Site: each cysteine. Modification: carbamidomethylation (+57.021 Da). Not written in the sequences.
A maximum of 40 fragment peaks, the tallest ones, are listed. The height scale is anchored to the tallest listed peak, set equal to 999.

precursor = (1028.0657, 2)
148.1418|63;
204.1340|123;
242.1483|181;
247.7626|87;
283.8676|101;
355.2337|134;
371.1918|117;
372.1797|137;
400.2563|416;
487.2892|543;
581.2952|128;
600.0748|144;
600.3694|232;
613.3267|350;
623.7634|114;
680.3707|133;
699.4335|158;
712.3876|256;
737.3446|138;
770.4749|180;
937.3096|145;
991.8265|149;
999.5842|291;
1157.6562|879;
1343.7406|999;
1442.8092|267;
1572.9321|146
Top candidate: AGILEEVWGTGTAAVISPVGK
Confidence: 0.99
Chemical formula: C93H151N23O29
Calculated monoisotopic mass: 2054.1048 Da
Cleavages seen: 12 of 20
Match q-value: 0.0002
Observed mass: 2054.117 Da
Fragment assignments: 1343.7406 (y14) | 1157.6562 (y13) | 487.2892 (y5) | 400.2563 (y4) | 613.3267 (b6) | 999.5842 (y11) | 1442.8092 (y15) | 712.3876 (b7) | 600.3694 (y6) | 242.1483 (b3) | 770.4749 (y8) | 699.4335 (y7) | 372.1797 (int LEE) | 355.2337 (b4) | 204.1340 (y2)

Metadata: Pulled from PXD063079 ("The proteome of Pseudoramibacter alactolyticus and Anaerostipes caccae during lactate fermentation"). The study's record names Anaerostipes caccae and Pseudoramibacter alactolyticus. Sample conditions: material: cells; time: mid-exponential phase. Protease for the digest: trypsin. Mass spectrometer: Q Exactive. Fragmentation method: HCD.